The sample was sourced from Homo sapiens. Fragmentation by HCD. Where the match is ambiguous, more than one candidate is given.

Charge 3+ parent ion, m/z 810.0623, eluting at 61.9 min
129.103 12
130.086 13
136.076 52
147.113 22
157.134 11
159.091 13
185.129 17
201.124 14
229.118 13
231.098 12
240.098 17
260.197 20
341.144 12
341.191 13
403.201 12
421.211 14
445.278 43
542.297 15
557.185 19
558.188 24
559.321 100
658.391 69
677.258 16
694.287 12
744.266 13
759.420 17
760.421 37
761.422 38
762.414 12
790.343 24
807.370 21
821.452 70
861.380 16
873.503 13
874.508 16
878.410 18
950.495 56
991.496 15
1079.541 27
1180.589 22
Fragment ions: {"129.103": "y1-H2O", "130.086": "y1-NH3", "136.076": "imm. Y", "147.113": "y1", "157.134": "int IA-CO", "185.129": "int IA", "201.124": "a2", "229.118": "b2", "231.098": "int TE", "260.197": "y2", "445.278": "y4", "542.297": "y5-NH3", "559.321": "y5", "658.391": "y6", "677.258": "b6-NH3", "694.287": "b6", "790.343": "b7-NH3", "807.370": "b7", "821.452": "y7", "861.380": "b8-NH3", "878.410": "b8", "950.495": "y8", "991.496": "b9", "1079.541": "y9", "1180.589": "y10"}
Candidate sequences:
1) LDGYMNIALEQTEEYVNGQLK (confident, 99%)
Chemical formula: C106H166N26O37S
Theoretical neutral mass: 2427.1628 Da
Share of listed intensity explained: 72%
Protein: U6 snRNA-associated Sm-like protein LSm6 (LSM6, P62312)
Location: 37-57
Measured neutral mass: 2427.165 Da
Stretches of unproven order: L1-D2, G3-N6, E10-Q11, G18-Q19